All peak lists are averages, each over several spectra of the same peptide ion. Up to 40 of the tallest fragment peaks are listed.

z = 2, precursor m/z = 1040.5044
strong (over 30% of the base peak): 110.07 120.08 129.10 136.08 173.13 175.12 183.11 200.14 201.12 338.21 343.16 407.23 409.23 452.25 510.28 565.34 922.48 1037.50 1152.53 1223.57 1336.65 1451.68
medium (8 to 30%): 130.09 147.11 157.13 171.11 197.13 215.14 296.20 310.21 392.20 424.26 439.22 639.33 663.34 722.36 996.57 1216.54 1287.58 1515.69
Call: Q[Gln->pyro-Glu]LLNLDLADDSLM[Oxidation]ETPHR
Match confidence: almost certain
Not ruled out: none in contention
PTMs: cyclisation to pyroglutamate on Q1 and oxidation on M13; Elemental formula: C88H142N24O32S; Bond coverage: 9 of 17; From protein: GTP cyclohydrolase 1 (folE, P0A6T5); Protein positions: 49-66; Species: Escherichia coli; Order not shown by the fragments: Q1-L3, D6-L7, D9-M13, P16-H17
Interpreted peaks:
110.07 imm H
173.13 internal SL-CO
175.12 y1
183.11 internal SL-H2O
197.13 a2
201.12 internal SL
310.21 a3
338.21 b3
343.16 internal NLD
392.20 y3-NH3
409.23 y3
424.26 a4
452.25 b4
510.28 y4
565.34 b5
639.33 y5
663.34 b6-NH3
722.36 y6-CH4SO
922.48 y8-CH4SO
1037.50 y9-CH4SO
1152.53 y10-CH4SO
1216.54 y10
1223.57 y11-CH4SO
1287.58 y11
1336.65 y12-CH4SO
1451.68 y13-CH4SO
1515.69 y13

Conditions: Sampled organism(s): Escherichia coli. The fragments were produced by HCD.